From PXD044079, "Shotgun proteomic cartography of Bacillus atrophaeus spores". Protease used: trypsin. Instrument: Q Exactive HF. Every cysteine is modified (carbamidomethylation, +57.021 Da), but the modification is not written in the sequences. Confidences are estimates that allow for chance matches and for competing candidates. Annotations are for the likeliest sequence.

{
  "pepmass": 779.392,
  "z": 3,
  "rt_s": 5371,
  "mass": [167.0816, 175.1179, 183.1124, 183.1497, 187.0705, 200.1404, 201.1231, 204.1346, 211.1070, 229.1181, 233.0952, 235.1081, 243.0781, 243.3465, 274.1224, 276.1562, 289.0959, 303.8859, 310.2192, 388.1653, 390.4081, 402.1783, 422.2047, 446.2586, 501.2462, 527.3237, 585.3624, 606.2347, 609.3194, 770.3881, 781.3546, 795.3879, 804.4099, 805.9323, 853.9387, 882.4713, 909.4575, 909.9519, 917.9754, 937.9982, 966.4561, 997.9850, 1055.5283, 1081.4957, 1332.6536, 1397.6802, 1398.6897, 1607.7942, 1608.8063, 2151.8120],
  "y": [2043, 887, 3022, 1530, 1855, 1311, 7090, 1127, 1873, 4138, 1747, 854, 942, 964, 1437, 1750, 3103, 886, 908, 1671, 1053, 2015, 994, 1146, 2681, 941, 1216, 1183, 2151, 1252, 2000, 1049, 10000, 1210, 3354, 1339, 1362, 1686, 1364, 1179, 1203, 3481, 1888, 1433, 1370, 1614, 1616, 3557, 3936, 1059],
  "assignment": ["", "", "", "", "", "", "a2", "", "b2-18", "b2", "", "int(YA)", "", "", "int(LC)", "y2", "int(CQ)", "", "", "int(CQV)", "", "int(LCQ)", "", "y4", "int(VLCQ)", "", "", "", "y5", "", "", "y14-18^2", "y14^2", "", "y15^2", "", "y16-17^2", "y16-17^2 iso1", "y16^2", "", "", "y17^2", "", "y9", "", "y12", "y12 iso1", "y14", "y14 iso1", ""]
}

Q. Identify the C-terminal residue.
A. Lysine, written K.

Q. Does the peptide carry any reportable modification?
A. No modification to report.

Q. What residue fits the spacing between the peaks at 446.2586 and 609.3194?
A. Measured gap 163.0608 versus residue mass 163.0633: a match to tyrosine (Y).

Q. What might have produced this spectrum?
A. EVLCQVPISTKEDIDYAVEK
Probability correct: 99%

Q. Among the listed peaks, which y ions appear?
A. y2, y4, y5, y9, y12, y14, y15, y16 and y17.

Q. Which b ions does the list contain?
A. b2.

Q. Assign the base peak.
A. m/z 804.4099 corresponds to y14^2, i.e. the last 14 residues (PISTKEDIDYAVEK), charge 2+.

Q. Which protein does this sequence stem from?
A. Malonate-semialdehyde dehydrogenase (iolA, A0ABN3ZG03), residues 33 to 52.